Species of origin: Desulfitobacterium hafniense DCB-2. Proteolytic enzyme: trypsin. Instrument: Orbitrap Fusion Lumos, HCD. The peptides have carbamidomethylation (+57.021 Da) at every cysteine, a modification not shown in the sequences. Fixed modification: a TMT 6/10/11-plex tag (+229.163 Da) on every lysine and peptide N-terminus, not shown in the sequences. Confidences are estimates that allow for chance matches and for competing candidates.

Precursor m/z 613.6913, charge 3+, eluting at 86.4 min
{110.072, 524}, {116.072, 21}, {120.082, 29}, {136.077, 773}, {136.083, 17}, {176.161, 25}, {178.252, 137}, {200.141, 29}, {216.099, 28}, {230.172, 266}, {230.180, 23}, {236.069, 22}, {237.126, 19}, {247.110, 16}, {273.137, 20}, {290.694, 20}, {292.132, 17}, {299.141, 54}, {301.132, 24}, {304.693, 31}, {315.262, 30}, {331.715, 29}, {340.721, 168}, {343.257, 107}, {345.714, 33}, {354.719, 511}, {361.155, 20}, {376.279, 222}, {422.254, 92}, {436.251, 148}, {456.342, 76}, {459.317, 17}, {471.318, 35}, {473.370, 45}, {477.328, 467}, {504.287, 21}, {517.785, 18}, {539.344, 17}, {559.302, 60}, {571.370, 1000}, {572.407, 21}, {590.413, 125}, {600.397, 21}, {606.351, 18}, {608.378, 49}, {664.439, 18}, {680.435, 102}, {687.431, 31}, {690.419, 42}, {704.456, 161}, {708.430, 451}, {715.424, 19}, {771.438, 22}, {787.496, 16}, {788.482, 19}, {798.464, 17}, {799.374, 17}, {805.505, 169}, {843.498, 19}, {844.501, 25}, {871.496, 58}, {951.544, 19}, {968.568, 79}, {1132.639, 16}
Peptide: LLDHYYTNITK
ID confidence: 0.99
Modified residues: only the fixed ones; Chemical formula: C80[13C]8H137N17[15N]2O23; Calculated monoisotopic mass: 1838.0344 Da; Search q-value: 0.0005; Species: Desulfitobacterium hafniense; Order not fixed by the main ion series: none
Peak identities: 110.07 is immonium H | 136.08 is immonium Y | 216.10 is int(TN) | 230.17 is cleaved tag | 273.14 is int(HY-CO) | 301.13 is int(HY) | 315.26 is a1 | 343.26 is b1 | 345.71 is b4-H2O++ | 354.72 is b4++ | 376.28 is y1 | 436.25 is b5++ | 456.34 is b2 | 459.32 is y2-H2O | 477.33 is y2 | 517.79 is b6++ | 559.30 is b7-H2O++ | 571.37 is b3 | 572.41 is y3-H2O | 590.41 is y3 | 680.44 is a4 | 687.43 is y4-NH3 | 690.42 is b4-H2O | 704.46 is y4 | 708.43 is b4 | 787.50 is y5-H2O | 788.48 is y5-NH3 | 805.51 is y5 | 843.50 is a5 | 871.50 is b5 | 951.54 is y6-NH3 | 968.57 is y6